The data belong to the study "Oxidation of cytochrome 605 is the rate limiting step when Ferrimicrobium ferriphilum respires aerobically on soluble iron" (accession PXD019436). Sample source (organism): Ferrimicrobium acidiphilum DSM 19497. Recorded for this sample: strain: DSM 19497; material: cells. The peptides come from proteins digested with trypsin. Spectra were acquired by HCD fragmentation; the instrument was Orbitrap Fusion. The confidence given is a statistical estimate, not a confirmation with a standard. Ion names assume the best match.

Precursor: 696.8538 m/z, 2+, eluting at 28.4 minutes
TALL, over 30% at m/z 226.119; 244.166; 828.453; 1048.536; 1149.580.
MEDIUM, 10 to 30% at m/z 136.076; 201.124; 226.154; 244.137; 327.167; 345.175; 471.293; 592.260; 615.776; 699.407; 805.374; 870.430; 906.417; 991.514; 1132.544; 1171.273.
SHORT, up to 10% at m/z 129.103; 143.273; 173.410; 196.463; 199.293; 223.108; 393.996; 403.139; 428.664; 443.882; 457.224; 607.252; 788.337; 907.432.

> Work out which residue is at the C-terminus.
It is lysine (K).

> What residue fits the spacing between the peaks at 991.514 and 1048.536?
The step is 57.022; glycine (G) has residue mass 57.021 and matches it.

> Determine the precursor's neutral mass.
The calculation (m/z − 1.00728) × 2 returns 1391.693 Da.

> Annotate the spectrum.
244.166: y2; 471.293: y4; 699.407: y6; 828.453: y7; 991.514: y8; 1048.536: y9; 1149.580: y10; 345.175: b4; 129.103: y1-H2O; 226.154: y2-H2O; 226.119: b3-H2O; 327.167: b4-H2O; 201.124: int VT; 136.076: imm Y

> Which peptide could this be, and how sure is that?
GSVTGYEEVNIPK - 0.99

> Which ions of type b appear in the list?
b4.

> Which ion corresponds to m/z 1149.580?
What appears at m/z 1149.580 is y10, namely the last 10 residues (TGYEEVNIPK), charge 1+.

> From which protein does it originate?
Pseudomonalisin (pcp3, A0A0D8FWC4), residues 451 to 463.